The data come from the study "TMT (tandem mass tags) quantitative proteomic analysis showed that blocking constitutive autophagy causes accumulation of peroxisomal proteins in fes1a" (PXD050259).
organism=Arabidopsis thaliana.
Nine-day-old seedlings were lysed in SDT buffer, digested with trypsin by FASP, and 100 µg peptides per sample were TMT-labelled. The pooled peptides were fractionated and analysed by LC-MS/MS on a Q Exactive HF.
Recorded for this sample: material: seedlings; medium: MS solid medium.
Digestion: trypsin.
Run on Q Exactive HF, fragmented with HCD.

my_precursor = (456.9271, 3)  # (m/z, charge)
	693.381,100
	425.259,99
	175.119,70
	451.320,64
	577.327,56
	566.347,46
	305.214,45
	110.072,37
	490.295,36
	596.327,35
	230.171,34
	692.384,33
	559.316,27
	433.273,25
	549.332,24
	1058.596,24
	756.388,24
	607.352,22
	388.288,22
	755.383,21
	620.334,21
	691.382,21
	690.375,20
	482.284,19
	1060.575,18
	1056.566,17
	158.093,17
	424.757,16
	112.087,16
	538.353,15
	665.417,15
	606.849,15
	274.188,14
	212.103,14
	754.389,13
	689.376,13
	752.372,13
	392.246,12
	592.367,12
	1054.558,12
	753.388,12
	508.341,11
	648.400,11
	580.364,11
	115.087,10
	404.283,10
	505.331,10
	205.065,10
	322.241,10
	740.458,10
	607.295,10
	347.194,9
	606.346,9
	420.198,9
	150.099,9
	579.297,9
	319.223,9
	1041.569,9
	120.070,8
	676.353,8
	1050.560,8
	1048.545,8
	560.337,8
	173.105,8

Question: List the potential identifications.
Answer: [+304.2071]-QGSVPNAHVR
Certainty: 0.99

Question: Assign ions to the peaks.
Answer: {"H immonium": 110.072, "R-NH3 immonium": 112.087, "y1-NH3": 158.093, "y1": 175.119, "y2": 274.188, "whole tag": 305.214, "y6^2": 347.194, "PNAH internal": 420.198, "b1": 433.273, "y4": 482.284, "b2": 490.295, "a3": 549.332, "b3-H2O": 559.316, "b3": 577.327, "y5-NH3": 579.297, "y5": 596.327, "y6-NH3": 676.353, "y6": 693.381}

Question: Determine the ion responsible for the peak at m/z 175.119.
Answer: The peak at m/z 175.119 is assigned to y1, which represents the last residue (R), charge 1+.